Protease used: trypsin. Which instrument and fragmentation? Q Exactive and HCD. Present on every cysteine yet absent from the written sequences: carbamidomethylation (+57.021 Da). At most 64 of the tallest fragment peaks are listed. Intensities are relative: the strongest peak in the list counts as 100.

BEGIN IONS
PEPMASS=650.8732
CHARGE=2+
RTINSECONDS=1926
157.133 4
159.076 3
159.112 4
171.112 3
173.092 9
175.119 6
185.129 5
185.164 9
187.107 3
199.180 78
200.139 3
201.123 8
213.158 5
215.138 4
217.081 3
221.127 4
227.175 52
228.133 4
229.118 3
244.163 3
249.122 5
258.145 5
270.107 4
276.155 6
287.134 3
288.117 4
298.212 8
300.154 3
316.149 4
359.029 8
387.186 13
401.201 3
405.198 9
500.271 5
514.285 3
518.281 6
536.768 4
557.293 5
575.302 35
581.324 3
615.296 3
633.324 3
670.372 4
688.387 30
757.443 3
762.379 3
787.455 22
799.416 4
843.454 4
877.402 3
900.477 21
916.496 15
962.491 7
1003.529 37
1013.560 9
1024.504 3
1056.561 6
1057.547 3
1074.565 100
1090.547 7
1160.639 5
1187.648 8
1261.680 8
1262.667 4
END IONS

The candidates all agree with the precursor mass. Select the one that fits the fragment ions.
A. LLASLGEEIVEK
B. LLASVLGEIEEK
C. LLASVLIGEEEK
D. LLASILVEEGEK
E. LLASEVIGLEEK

It's E: LLASEVIGLEEK.

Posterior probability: 0.99
Fragment assignments: 157.133 internal LA-CO; 159.076 internal AS; 171.112 internal IG; 185.129 internal LA; 185.164 internal VI-CO; 199.180 a2; 201.123 internal EV-CO; 213.158 internal VI; 217.081 internal SE; 227.175 b2; 229.118 internal EV; 258.145 y2-H2O; 270.107 internal ASE-H2O; 276.155 y2; 288.117 internal ASE; 298.212 b3; 300.154 internal GLE; 316.149 internal SEV; 387.186 y3-H2O; 401.201 internal LASE; 405.198 y3; 500.271 y4-H2O; 514.285 b5; 518.281 y4; 557.293 y5-H2O; 575.302 y5; 670.372 y6-H2O; 688.387 y6; 787.455 y7; 916.496 y8; 1003.529 y9; 1056.561 y10-H2O; 1057.547 y10-NH3; 1074.565 y10; 1187.648 y11